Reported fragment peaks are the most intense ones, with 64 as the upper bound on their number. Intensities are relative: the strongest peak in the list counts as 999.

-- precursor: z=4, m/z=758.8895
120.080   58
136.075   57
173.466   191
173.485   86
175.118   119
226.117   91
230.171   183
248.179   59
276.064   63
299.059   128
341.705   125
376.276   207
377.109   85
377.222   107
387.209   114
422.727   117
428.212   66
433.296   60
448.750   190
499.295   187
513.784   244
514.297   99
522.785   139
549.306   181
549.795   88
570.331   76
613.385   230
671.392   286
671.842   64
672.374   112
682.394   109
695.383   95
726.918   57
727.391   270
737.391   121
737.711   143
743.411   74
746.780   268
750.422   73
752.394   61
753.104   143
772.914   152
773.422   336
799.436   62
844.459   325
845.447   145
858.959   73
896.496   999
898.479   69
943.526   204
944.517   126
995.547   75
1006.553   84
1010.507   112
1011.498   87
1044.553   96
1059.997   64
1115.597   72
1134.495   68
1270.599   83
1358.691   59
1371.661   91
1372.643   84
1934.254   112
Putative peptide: [TMT6plex]-VGGAVC[Carbamidomethyl]AVTASSATSITC[Carbamidomethyl]DVPQTAPAGVR
Posterior probability: 99%
Mass error: +0.6 ppm | Bond coverage: 15 of 28 | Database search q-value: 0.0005 | Protein: Fibrocystin-L (CHLRE_07g340450v5, A0A2K3DKH4) | Location: 964-992 | Neutral mass: 3031.529 Da | Stretches of unproven order: V1-V5, S11-I16, C18-D19, P25-V28
Identified fragments: y1 = 175.118 | y5 = 499.295 | y6 = 570.331 | y7 = 671.392 | y8 = 799.436 | y9 = 896.496 | y9^2 = 448.750 | y10 = 995.547 | y12 = 1270.599 | y13 = 1371.661 | b5 = 613.385 | b6 = 773.422 | b7 = 844.459 | b8 = 943.526 | b9 = 1044.553 | b10 = 1115.597 | internal PAG = 226.117 | internal TC[Carbamidomethyl]D = 377.109 | whole tag = 230.171

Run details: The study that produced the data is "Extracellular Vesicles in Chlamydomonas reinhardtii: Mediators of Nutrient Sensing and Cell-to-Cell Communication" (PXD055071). Sample species: Chlamydomonas reinhardtii. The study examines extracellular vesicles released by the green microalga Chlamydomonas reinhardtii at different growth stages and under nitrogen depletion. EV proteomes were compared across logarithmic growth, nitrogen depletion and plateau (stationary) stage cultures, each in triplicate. Sample conditions: material: extracellular vesicles from culture medium. enzyme=trypsin. MS instrument: Orbitrap Fusion | fragmentation: HCD.